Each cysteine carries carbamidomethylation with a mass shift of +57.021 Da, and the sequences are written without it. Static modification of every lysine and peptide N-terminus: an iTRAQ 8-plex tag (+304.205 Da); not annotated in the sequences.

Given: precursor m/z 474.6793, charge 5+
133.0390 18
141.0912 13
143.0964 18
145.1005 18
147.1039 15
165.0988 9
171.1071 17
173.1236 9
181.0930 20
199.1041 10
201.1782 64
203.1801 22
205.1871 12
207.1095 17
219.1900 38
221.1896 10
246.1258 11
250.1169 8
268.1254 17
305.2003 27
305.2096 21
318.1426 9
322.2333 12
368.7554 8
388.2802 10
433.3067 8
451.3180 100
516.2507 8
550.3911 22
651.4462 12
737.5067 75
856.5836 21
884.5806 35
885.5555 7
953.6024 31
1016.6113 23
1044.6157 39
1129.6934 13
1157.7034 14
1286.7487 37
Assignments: y1 = 451.3180, y2 = 550.3911, y3 = 651.4462, b1 = 737.5067, b2 = 884.5806, b3 = 1044.6157, b4 = 1157.7034, b5 = 1286.7487, y1-H2O = 433.3067, a2 = 856.5836, a3 = 1016.6113
Suggested sequence: KFCLEPTSFTVK (confidence 0.99)
Modified residues: only the fixed ones
Calculated monoisotopic mass: 2368.3593 Da
Precursor mass error: +0.4 ppm
Share of listed intensity explained: 44%
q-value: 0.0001
Neutral mass: 2368.360 Da

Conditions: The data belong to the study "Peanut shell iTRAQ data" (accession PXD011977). The biological material was derived from Arachis hypogaea. Recorded for this sample: run type: fraction series; material: shell; extract: high-pH reversed-phase peptide fraction; itraq channels: mixed treatment conditions. The proteins underwent trypsin digestion. Acquisition was done on TripleTOF 5600.